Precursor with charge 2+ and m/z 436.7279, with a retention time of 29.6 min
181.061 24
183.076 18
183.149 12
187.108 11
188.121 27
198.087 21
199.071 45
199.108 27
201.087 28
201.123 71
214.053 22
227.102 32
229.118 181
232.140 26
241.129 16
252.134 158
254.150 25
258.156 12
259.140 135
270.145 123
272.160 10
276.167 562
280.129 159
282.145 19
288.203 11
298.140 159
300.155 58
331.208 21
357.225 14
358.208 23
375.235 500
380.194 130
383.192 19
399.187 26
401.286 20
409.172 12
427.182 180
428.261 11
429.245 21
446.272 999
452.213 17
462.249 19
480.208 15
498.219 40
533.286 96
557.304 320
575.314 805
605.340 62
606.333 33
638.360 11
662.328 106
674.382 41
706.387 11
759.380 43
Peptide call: [-17.0265]-QSVEAVTR
Probability: 0.99
Precursor error: +1.5 ppm
Intensity explained: 83%
Cleavages seen: 5 of 7
Protein: NADH-ubiquinone oxidoreductase-like protein (CTHT_0029890, G0S8H4)
Position in protein: 71-78
Observed mass: 871.441 Da
Fragment matches: y2+ at 276.167; y3+ at 375.235; y4+ at 446.272; y5+ at 575.314; y6+ at 674.382; b2+ at 199.071; b3+ at 298.140; b4+ at 427.182; b5+ at 498.219; y2-H2O+ at 258.156; y2-NH3+ at 259.140; y3-H2O+ at 357.225; y3-NH3+ at 358.208; y4-H2O+ at 428.261; y4-NH3+ at 429.245; y5-H2O+ at 557.304; b2-H2O+ at 181.061; b3-H2O+ at 280.129; b4-H2O+ at 409.172; b5-H2O+ at 480.208; a3+ at 270.145; a4+ at 399.187; int EA-H2O at 183.076; int SV at 187.108; int EA at 201.087; int VT at 201.123; int VE at 229.118; int AVT-H2O at 254.150; int AVT at 272.160; int VEA-H2O at 282.145; int VEA at 300.155

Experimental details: Source organism: Thermochaetoides thermophila. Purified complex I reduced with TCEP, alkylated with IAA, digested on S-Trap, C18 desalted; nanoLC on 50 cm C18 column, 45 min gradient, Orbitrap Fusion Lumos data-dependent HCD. Conditions of this sample: material: purified mitochondrial complex I. Protein digestion was performed with trypsin. Instrument: Orbitrap Fusion Lumos; fragmentation: HCD.